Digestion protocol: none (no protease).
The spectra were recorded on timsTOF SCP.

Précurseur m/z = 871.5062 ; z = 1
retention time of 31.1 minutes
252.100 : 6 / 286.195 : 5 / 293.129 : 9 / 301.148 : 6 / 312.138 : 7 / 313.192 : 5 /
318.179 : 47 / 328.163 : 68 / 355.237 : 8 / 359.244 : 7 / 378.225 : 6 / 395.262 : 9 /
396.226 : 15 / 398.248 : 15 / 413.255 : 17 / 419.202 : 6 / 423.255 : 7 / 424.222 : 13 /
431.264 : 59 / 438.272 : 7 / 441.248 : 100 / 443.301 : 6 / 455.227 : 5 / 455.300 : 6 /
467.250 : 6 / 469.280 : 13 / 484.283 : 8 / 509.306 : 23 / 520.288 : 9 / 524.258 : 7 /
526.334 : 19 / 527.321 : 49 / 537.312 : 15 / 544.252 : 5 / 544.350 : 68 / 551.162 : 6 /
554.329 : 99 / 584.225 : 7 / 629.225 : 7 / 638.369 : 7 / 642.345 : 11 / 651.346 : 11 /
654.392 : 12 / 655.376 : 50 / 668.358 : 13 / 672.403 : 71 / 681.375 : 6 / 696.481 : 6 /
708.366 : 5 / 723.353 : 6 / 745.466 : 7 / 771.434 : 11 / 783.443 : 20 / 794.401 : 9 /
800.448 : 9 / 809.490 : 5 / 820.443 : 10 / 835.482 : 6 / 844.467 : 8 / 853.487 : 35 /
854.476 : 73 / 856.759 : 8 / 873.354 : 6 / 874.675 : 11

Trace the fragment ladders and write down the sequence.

For precursor m/z 871.5062 and charge 1+: neutral mass 870.499 Da.

y-ion series, C-terminus onward, starting at 19.018 (water plus a proton):
y ion 318.179: +299.161 = a gap that may be L/I + W (this step gives no order)
y ion 431.264: +113.085 = L/I
y ion 544.350: +113.086 = L/I
y ion 672.403: +128.053 = Q
y ion 800.448: +128.045 = Q
MH+ exceeds the last y ion by 71.06, corresponding to A

b ladder, read from the N-terminal end, beginning with a proton (1.007):
b ion 328.163: +327.156 = a gap that this step does not resolve
b ion 441.248: +113.085 = L/I
b ion 554.329: +113.081 = L/I
b ion 668.358: +114.029 = N
The whole peptide (MH+ - H2O) lies 185.14 above the last b ion, matching a gap that this step does not resolve

Sequence with mass gaps: AQQLLN<185.14>. Mass does not tell L from I, so L stands for either.

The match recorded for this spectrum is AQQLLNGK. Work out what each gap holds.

185.14 = GK (calculated 185.116)
Its calculated mass is 870.492 Da, and the precursor gives 870.499.

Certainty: almost certain, 99%
Interpreted peaks: 441.25 [b4], 554.33 [b5], 854.48 [prec-NH3], 672.40 [y6], 544.35 [y5], 328.16 [b3], 431.26 [y4], 655.38 [y6-NH3], 527.32 [y5-NH3], 318.18 [y3], 853.49 [prec-H2O], 783.44 [y7-NH3], 526.33 [a5], 413.26 [y4-H2O], 537.31 [b5-NH3], 398.25 [int LLNG], 424.22 [b4-NH3], 469.28 [int QLLN], 668.36 [b6], 651.35 [b6-NH3], 800.45 [y7], 355.24 [int QLL], 708.37 [b7-NH3]